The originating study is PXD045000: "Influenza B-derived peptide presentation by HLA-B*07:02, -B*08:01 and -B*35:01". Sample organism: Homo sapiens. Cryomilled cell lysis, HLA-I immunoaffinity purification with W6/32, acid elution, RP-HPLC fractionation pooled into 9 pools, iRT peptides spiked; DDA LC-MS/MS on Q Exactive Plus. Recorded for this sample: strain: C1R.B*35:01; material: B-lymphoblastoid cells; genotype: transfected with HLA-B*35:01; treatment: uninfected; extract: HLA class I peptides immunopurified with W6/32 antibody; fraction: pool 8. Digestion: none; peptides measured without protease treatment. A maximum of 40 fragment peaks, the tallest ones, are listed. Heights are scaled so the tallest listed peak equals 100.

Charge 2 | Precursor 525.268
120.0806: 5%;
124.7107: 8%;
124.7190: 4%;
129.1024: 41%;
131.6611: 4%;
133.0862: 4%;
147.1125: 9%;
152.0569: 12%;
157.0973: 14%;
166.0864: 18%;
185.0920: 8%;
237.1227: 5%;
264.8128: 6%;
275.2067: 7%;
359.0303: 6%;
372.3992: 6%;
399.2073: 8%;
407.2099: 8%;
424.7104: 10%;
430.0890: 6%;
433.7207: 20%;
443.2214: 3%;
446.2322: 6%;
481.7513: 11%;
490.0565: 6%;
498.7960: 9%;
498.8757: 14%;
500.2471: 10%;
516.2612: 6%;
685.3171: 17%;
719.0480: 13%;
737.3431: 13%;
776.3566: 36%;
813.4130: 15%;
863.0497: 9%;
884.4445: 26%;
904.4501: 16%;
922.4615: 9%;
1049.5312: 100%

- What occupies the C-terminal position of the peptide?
  That is phenylalanine (F).

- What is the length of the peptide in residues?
  The peptide is 9 residues long.

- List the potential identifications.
  SPKENEKAF
Confidence in the match: almost certain

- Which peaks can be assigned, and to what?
  120.08 [imm F] | 157.10 [a(2)] | 166.09 [y(1)] | 185.09 [b(2)] | 237.12 [y(2)] | 407.21 [b(7) 2+] | 424.71 [y(7)-NH3 2+] | 433.72 [b(8)-H2O 2+] | 481.75 [y(8) 2+] | 516.26 [precursor-H2O 2+] | 685.32 [b(6)] | 737.34 [y(6)] | 813.41 [b(7)] | 884.44 [b(8)] | 1049.53 [precursor]

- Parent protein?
  Serine-rich coiled-coil domain-containing protein 2 (CCSER2, Q9H7U1), residues 452 to 460.

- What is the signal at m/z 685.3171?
  m/z 685.3171, ion b(6), the first 6 residues (SPKENE), charge 1+.

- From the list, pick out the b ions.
  b2, b6, b7 and b8.

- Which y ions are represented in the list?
  y1, y2, y6 and y8.